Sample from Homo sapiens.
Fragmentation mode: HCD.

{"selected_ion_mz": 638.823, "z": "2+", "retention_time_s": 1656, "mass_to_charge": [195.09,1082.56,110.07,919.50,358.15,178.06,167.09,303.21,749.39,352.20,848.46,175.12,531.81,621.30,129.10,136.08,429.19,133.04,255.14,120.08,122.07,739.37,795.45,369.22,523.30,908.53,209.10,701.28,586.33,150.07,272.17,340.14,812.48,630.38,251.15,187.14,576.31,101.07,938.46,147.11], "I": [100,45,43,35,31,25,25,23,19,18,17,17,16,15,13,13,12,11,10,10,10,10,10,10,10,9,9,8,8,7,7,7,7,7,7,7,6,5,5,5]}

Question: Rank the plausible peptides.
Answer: GHYAVYNLSPR (secure, 99%)

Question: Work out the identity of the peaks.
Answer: 110.07 -> immonium H | 136.08 -> immonium Y | 167.09 -> a2 | 175.12 -> y1 | 195.09 -> b2 | 255.14 -> y2-NH3 | 272.17 -> y2 | 340.14 -> b3-H2O | 358.15 -> b3 | 429.19 -> b4 | 586.33 -> y5 | 749.39 -> y6 | 848.46 -> y7 | 919.50 -> y8 | 1082.56 -> y9
Another precursor seems to contribute: TIHLSSIRPPR, charge 2, m/z 638.88; its peaks: 352.20 -> b3 | 369.22 -> y3 | 812.48 -> y7 | 908.53 -> b8